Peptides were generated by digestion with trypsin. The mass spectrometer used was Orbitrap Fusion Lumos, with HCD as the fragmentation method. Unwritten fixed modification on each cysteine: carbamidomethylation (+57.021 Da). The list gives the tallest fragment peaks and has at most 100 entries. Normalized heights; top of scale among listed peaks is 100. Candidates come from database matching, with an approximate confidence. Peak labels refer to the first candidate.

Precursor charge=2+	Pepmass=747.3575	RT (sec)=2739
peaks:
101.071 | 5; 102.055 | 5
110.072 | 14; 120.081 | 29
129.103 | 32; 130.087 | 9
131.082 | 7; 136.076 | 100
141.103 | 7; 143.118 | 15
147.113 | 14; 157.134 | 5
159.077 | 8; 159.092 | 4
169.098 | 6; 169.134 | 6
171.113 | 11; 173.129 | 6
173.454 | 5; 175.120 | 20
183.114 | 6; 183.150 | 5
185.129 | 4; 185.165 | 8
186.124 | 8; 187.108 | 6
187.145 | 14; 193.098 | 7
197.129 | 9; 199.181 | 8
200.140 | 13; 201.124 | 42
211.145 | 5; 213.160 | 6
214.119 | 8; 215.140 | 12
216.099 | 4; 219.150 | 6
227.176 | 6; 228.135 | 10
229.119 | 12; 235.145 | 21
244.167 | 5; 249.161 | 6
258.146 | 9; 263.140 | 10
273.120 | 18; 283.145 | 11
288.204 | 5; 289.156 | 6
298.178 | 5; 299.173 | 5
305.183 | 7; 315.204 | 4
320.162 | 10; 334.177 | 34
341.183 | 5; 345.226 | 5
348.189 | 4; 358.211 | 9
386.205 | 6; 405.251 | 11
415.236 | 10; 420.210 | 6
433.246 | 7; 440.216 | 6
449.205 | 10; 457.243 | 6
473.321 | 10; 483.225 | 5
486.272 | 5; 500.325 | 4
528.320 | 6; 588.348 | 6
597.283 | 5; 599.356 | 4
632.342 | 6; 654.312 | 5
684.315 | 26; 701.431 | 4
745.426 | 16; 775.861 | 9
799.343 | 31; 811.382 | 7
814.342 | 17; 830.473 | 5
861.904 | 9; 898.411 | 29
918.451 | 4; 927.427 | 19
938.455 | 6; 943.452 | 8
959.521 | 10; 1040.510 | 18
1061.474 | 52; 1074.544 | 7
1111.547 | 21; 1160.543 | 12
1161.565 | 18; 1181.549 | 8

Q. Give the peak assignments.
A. 136.076 is imm Y | 143.118 is a2 | 171.113 is b2 | 175.120 is y1 | 216.099 is internal-SGA | 320.162 is internal-GYV | 334.177 is b3 | 405.251 is a4 | 415.236 is b4-H2O | 433.246 is b4 | 483.225 is internal-GYVY | 597.283 is y5 | 684.315 is y6 | 799.343 is y7 | 898.411 is y8 | 1061.474 is y9 | 1160.543 is y10

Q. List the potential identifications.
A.
1. IGYVYVDSGAMYR, 99%

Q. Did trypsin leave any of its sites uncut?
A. The peptide contains none.

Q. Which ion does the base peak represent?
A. Ion: imm Y. m/z: 136.076. Corresponds to the immonium ion of tyrosine.

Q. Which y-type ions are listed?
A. y1, y5, y6, y7, y8, y9 and y10.